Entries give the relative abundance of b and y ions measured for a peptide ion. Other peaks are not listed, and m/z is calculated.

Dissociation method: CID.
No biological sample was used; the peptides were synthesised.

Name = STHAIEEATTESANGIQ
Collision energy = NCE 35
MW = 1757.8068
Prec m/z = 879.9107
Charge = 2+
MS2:
[317.182, 31] = y3
[397.183, 64] = b4
[420.198, 6] = b8^2+
[431.225, 131] = y4
[470.722, 33] = b9^2+
[502.262, 97] = y5
[510.267, 152] = b5
[521.246, 19] = b10^2+
[589.294, 306] = y6
[629.283, 23] = b12^2+
[639.310, 267] = b6
[718.337, 223] = y7
[721.823, 81] = b14^2+
[750.334, 569] = b15^2+
[768.352, 344] = b7
[806.876, 999] = b16^2+
[819.384, 415] = y8
[836.395, 168] = y16^2+
[839.389, 581] = b8
[920.432, 193] = y9
[940.437, 376] = b9
[991.469, 108] = y10
[1041.485, 161] = b10
[1120.512, 139] = y11
[1170.527, 631] = b11
[1249.554, 185] = y12
[1257.559, 256] = b12
[1328.596, 183] = b13
[1362.638, 29] = y13
[1433.675, 18] = y14
[1442.639, 131] = b14
[1499.661, 151] = b15
[1570.734, 11] = y15
[1612.745, 257] = b16
//

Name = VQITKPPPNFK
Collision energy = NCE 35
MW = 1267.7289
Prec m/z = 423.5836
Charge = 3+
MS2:
[147.113, 9] = y1
[228.134, 146] = b2
[253.142, 1] = y4^2+
[285.684, 7] = b5^2+
[294.181, 2] = y2
[301.668, 3] = y5^2+
[334.211, 5] = b6^2+
[341.218, 27] = b3
[350.195, 77] = y6^2+
[382.737, 5] = b7^2+
[414.242, 46] = y7^2+
[431.263, 2] = b8^2+
[442.266, 10] = b4
[464.766, 85] = y8^2+
[488.285, 15] = b9^2+
[505.277, 15] = y4
[521.308, 999] = y9^2+
[561.819, 118] = b10^2+
[570.361, 16] = b5
[585.338, 102] = y10^2+
[602.330, 28] = y5
[667.414, 1] = b6
[699.382, 95] = y6
[764.466, 1] = b7
[827.477, 5] = y7
[861.519, 1] = b8
[928.525, 1] = y8
//

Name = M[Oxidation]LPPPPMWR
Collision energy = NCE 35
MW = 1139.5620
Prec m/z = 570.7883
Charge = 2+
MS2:
[175.119, 7] = y1
[261.127, 48] = b2
[295.149, 2] = y4^2+
[343.676, 16] = y5^2+
[358.180, 9] = b3
[361.198, 2] = y2
[392.202, 11] = y6^2+
[440.729, 999] = y7^2+
[455.232, 5] = b4
[492.239, 3] = y3
[497.271, 9] = y8^2+
[552.285, 69] = b5
[589.292, 2] = y4
[649.338, 1] = b6
[686.344, 11] = y5
[780.378, 2] = b7
[783.397, 27] = y6
[880.450, 265] = y7
[966.458, 4] = b8
[993.534, 3] = y8
//

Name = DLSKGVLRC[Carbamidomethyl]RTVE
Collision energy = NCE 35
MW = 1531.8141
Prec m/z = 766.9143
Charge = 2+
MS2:
[229.118, 7] = b2
[247.129, 2] = y2
[316.150, 5] = b3
[348.177, 4] = y3
[357.213, 2] = b7^2+
[435.264, 5] = b8^2+
[444.245, 5] = b4
[467.250, 4] = y7^2+
[501.267, 10] = b5
[504.278, 17] = y4
[515.279, 4] = b9^2+
[516.785, 5] = y8^2+
[545.295, 36] = y9^2+
[593.330, 56] = b10^2+
[600.335, 23] = b6
[609.343, 107] = y10^2+
[643.854, 58] = b11^2+
[652.859, 75] = y11^2+
[664.308, 67] = y5
[693.388, 126] = b12^2+
[709.401, 999] = y12^2+
[713.419, 22] = b7
[820.409, 4] = y6
[869.520, 26] = b8
[933.493, 5] = y7
[1029.551, 15] = b9
[1032.562, 3] = y8
[1089.583, 8] = y9
[1185.652, 1] = b10
[1217.678, 1] = y10
[1286.700, 1] = b11
[1304.710, 1] = y11
[1385.768, 1] = b12
[1417.794, 1] = y12
//

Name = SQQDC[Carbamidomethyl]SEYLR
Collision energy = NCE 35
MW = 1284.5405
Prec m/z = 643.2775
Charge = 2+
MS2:
[216.098, 227] = b2
[288.203, 118] = y2
[334.174, 1] = y5^2+
[344.156, 82] = b3
[414.189, 6] = y6^2+
[451.266, 294] = y3
[459.183, 110] = b4
[471.703, 1] = y7^2+
[535.732, 430] = y8^2+
[580.309, 134] = y4
[599.761, 41] = y9^2+
[619.214, 81] = b5
[667.341, 239] = y5
[706.246, 33] = b6
[827.372, 322] = y6
[835.289, 92] = b7
[942.399, 619] = y7
[998.352, 60] = b8
[1070.457, 999] = y8
[1111.436, 118] = b9
//

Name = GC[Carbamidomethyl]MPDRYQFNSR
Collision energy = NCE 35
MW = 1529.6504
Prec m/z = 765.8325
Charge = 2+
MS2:
[218.059, 14] = b2
[262.151, 24] = y2
[349.100, 19] = b3
[359.144, 23] = b6^2+
[376.194, 24] = y3
[440.676, 5] = b7^2+
[485.746, 999] = y7^2+
[523.262, 73] = y4
[543.260, 9] = y8^2+
[578.239, 10] = b9^2+
[591.786, 110] = y9^2+
[635.261, 43] = b10^2+
[651.321, 85] = y5
[657.306, 94] = y10^2+
[678.777, 9] = b11^2+
[717.281, 81] = b6
[737.322, 31] = y11^2+
[814.384, 150] = y6
[880.344, 39] = b7
[970.485, 12] = y7
[1008.403, 91] = b8
[1085.512, 3] = y8
[1155.471, 64] = b9
[1182.565, 8] = y9
[1269.514, 67] = b10
[1313.606, 4] = y10
[1356.546, 52] = b11
//

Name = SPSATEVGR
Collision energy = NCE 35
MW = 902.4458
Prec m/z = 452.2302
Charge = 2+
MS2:
[175.119, 189] = y1
[185.092, 599] = b2
[232.140, 145] = y2
[272.124, 175] = b3
[281.153, 51] = y5^2+
[316.672, 49] = y6^2+
[331.209, 564] = y3
[343.161, 300] = b4
[360.188, 43] = y7^2+
[408.714, 627] = y8^2+
[444.209, 444] = b5
[460.251, 302] = y4
[561.299, 999] = y5
[573.251, 80] = b6
[632.336, 520] = y6
[672.320, 73] = b7
[719.368, 825] = y7
[729.341, 219] = b8
[816.421, 35] = y8
//

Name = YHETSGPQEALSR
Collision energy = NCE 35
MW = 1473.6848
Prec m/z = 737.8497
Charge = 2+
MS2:
[262.151, 59] = y2
[301.130, 560] = b2
[338.140, 1] = b6^2+
[352.190, 8] = y6^2+
[375.235, 38] = y3
[400.717, 1] = y7^2+
[429.227, 4] = y8^2+
[430.172, 283] = b3
[446.272, 76] = y4
[472.743, 6] = y9^2+
[515.217, 12] = b9^2+
[523.267, 6] = y10^2+
[531.220, 89] = b4
[575.315, 41] = y5
[587.789, 17] = y11^2+
[607.278, 17] = b11^2+
[618.252, 115] = b5
[650.794, 6] = b12^2+
[656.318, 305] = y12^2+
[675.273, 101] = b6
[772.326, 1] = b7
[800.426, 204] = y7
[857.448, 432] = y8
[900.385, 32] = b8
[944.480, 391] = y9
[1029.427, 71] = b9
[1045.527, 617] = y10
[1100.464, 43] = b10
[1174.570, 999] = y11
[1213.548, 74] = b11
[1300.580, 25] = b12
//

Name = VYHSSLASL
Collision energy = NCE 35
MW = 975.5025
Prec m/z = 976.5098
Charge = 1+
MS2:
[290.171, 1] = y3
[400.198, 102] = b3
[403.255, 1] = y4
[487.230, 88] = b4
[490.287, 5] = y5
[574.262, 72] = b5
[577.319, 16] = y6
[687.346, 498] = b6
[714.378, 298] = y7
[758.383, 999] = b7
[845.415, 571] = b8
[877.441, 20] = y8
//